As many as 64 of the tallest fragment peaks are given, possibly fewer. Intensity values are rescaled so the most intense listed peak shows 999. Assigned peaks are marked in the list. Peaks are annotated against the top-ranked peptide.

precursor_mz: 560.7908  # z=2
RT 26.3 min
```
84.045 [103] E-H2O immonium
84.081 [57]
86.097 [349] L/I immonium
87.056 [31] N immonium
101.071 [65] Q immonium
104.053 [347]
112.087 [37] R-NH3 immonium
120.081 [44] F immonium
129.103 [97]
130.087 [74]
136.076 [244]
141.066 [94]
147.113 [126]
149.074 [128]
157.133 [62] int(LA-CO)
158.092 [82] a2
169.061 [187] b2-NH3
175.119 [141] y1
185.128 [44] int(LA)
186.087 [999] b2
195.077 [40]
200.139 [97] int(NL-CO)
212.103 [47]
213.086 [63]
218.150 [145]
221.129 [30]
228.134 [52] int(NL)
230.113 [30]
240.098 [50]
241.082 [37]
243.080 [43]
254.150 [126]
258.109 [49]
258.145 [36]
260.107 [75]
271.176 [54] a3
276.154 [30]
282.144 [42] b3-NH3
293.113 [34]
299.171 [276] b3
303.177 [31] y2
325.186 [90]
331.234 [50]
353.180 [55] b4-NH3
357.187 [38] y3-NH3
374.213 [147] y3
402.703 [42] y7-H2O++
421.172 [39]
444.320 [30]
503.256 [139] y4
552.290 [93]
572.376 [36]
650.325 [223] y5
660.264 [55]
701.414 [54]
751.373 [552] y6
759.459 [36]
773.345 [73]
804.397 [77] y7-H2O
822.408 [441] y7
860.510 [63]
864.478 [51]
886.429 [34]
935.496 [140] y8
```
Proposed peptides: {"ANLATFEAQR": "99%"}
Modifications: none | Formula: C48H77N15O16 | Calculated mass: 1119.5673 Da | Mass error: -0.2 ppm | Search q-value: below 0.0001 | Taxon: Caulobacter vibrioides | Residues the ladder does not order: A1-N2

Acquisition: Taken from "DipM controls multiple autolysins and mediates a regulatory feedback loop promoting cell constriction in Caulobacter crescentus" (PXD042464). Biological source: Caulobacter vibrioides. Recorded for this sample: strain: NA1000 derivative; material: cells; extract: anti-FLAG co-immunoprecipitation after formaldehyde crosslinking. For digestion, trypsin was used. Setup: Q Exactive Plus, HCD.